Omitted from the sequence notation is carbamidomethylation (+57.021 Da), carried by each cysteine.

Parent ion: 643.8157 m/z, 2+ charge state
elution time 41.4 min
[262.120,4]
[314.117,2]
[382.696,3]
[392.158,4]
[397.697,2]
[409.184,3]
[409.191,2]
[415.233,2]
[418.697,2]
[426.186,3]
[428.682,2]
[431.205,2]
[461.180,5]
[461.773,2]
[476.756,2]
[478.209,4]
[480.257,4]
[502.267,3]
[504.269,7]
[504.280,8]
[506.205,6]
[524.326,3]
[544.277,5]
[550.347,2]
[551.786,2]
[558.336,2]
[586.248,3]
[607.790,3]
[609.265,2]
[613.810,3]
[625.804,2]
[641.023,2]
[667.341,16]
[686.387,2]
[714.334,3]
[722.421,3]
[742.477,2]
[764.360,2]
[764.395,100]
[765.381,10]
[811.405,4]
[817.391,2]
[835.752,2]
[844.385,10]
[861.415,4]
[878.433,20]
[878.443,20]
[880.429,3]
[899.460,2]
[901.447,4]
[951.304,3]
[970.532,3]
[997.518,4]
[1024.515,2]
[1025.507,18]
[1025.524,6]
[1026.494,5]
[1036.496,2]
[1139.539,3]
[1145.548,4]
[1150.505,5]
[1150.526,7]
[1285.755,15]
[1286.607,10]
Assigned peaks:
- 262.120: b2
- 382.696: y6²⁺
- 392.158: b3-NH3
- 409.184: b3
- 431.205: y7-NH3²⁺
- 504.280: y4
- 506.205: b4-NH3
- 667.341: y5
- 764.395: y6
- 861.415: y7-NH3
- 878.433: y7
- 1025.507: y8
- 1139.539: y9
Best match: FNFNPYQ[+0.9840]TVR (strong, 95%)
Mods: deamidation on Q7; Theoretical neutral mass: 1285.6091 Da; Explained intensity: 48%; Bond coverage: 6 of 9; Measured neutral mass: 1285.617 Da; Order not fixed by the main ion series: Q7-R10

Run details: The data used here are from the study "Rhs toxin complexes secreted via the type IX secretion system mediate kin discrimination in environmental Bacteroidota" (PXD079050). Sample: Chryseobacterium nematophagum. Enzymatic digestion was performed using trypsin. Run on timsTOF HT.